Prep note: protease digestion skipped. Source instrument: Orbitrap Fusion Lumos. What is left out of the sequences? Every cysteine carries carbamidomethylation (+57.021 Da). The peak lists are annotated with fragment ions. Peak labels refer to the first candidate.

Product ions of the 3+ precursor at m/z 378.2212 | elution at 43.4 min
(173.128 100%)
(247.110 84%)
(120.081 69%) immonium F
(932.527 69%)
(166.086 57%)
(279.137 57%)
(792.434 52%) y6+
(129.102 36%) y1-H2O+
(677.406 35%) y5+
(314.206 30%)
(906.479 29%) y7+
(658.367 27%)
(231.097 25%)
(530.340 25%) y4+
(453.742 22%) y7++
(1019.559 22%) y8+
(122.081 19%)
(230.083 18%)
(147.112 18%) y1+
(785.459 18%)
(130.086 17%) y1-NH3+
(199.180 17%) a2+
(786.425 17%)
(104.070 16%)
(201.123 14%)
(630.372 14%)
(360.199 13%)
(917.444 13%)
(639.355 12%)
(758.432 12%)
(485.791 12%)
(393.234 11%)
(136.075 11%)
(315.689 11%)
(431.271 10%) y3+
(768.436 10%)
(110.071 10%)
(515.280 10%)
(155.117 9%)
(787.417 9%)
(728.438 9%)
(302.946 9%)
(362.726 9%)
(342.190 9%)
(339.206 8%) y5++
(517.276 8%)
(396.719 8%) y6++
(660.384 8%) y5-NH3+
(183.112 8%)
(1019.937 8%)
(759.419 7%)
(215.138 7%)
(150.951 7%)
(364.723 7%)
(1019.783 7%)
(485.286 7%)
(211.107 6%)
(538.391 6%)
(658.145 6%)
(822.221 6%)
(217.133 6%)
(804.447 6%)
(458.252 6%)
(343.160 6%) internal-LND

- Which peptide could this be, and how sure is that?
  ILNDFVRQK (0.99)

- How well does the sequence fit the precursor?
  Computed m/z 378.2206, giving +1.5 ppm error.

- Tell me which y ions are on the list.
  y1, y3, y4, y5, y6, y7 and y8.